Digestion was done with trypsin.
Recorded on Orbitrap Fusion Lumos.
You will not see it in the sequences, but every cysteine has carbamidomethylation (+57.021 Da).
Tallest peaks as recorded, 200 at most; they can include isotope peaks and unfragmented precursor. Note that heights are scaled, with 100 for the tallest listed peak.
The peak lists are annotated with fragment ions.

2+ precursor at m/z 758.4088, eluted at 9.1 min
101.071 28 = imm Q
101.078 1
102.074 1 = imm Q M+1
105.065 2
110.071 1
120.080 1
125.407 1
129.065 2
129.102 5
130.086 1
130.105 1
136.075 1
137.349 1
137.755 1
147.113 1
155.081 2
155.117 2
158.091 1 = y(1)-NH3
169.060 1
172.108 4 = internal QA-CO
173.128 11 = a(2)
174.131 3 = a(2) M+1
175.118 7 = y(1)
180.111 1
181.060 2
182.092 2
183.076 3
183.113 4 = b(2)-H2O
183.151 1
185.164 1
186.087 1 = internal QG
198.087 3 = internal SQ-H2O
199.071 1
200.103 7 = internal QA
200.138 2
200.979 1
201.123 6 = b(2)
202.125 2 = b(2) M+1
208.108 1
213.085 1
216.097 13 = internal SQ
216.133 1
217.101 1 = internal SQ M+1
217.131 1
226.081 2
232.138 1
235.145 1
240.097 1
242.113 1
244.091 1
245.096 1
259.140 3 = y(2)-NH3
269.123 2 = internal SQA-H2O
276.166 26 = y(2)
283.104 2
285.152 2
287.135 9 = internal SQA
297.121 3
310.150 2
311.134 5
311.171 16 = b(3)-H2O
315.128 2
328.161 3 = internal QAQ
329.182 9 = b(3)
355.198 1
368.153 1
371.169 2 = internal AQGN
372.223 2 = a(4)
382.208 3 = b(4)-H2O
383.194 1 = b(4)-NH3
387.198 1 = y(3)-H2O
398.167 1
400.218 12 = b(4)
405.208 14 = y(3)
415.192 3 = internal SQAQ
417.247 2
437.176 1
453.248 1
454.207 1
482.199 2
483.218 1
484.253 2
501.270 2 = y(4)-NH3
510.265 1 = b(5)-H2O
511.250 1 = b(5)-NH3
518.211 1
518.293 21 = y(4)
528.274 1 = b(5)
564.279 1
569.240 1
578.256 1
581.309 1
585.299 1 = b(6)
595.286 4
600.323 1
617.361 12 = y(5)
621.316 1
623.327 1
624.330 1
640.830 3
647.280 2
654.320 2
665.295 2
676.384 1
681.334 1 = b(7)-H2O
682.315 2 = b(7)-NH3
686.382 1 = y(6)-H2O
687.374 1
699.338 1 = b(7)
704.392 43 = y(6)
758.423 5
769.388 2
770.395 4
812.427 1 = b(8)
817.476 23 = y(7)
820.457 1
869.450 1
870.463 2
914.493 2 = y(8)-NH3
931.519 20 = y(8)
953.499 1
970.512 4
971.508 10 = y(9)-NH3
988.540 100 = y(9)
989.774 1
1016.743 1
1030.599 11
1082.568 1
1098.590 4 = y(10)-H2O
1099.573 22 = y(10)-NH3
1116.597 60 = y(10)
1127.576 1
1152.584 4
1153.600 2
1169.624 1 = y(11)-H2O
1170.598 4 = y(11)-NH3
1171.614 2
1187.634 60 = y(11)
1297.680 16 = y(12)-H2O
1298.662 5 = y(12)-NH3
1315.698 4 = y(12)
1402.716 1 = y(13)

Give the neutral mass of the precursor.
The expression (m/z − 1.00728) × 2 evaluates to 1514.803 Da.

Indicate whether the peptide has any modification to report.
No, there is none to report.

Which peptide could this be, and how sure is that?
LSQAQGNLSVLETR
Certainty: 99%